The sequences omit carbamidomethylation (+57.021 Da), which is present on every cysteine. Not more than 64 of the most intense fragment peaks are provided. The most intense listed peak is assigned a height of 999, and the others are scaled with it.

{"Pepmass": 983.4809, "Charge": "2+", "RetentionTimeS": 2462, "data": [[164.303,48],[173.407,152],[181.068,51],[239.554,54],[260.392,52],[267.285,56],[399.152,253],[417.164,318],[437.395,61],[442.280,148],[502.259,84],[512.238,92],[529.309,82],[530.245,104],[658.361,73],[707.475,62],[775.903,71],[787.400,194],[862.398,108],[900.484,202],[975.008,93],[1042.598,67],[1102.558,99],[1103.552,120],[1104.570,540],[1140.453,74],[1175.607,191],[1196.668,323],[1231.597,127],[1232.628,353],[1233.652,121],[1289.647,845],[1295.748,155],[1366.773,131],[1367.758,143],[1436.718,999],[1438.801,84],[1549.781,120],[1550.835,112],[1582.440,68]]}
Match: DATQ(deam)IFGGAGFIEESPVAR
Certainty: 90%
Mods: deamidation on Q4
Elemental formula: C87H132N22O30
Calculated monoisotopic mass: 1964.9480 Da
Mass error: -0.4 ppm
Cleavages seen: 11 of 18
Source protein: Acyl-CoA dehydrogenase (mmgC1, A0A0D8FYY9)
Precursor neutral mass: 1964.947 Da
Order not fixed by the main ion series: D1-Q4, G10-F11, P16-R19
Peak assignments:
* 1436.718 = y(14)
* 1289.647 = y(13)
* 1104.570 = y(10)
* 1232.628 = y(12)
* 417.164 = b(4)
* 399.152 = b(4)-H2O
* 900.484 = y(8)
* 787.400 = y(7)
* 1175.607 = y(11)
* 442.280 = y(4)
* 1549.781 = y(15)
* 862.398 = b(9)
* 530.245 = b(5)
* 512.238 = b(5)-H2O
* 529.309 = y(5)
* 658.361 = y(6)

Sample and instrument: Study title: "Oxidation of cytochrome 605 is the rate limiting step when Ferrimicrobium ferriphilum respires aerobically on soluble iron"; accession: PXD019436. The material is from Ferrimicrobium acidiphilum DSM 19497. Digestion of the proteins employed trypsin. These are HCD spectra acquired on Orbitrap Fusion.